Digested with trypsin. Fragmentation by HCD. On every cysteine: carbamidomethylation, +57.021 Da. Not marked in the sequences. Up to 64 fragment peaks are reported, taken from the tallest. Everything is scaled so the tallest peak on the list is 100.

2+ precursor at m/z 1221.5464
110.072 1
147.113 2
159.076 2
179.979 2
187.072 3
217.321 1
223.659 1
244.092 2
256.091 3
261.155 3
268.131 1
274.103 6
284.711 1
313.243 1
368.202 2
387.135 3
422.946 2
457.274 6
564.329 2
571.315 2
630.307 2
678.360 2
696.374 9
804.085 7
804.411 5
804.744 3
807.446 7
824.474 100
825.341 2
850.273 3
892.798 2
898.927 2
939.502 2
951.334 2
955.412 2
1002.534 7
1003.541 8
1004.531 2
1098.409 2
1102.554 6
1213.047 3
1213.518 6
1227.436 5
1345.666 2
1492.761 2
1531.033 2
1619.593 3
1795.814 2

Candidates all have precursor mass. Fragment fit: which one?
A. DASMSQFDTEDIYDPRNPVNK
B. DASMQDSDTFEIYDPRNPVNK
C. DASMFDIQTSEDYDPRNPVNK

B
In terms of matched b and y ions, the counts are 10 for A, 13 for B and 9 for C.

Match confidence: 99%
Fragment assignments: y1 +K at 147.113 | y2 +N at 261.155 | y4 +PV at 457.274 | y5 +N at 571.315 | y7 +PR at 824.474 | y8 +D at 939.502 | y9 +Y at 1102.554 | b2 +DA at 187.072 | b3 +S at 274.103 | b8 at 850.273 | b9 +T at 951.334 | b10 +F at 1098.409 | b11 +E at 1227.436 | y7-NH3 at 807.446 | b3-H2O at 256.091 | b4-H2O at 387.135 | a2 at 159.076 | p-NH3²⁺ at 1213.047 | QD internal at 244.092 | PRN internal at 368.202 | PRNPV internal at 564.329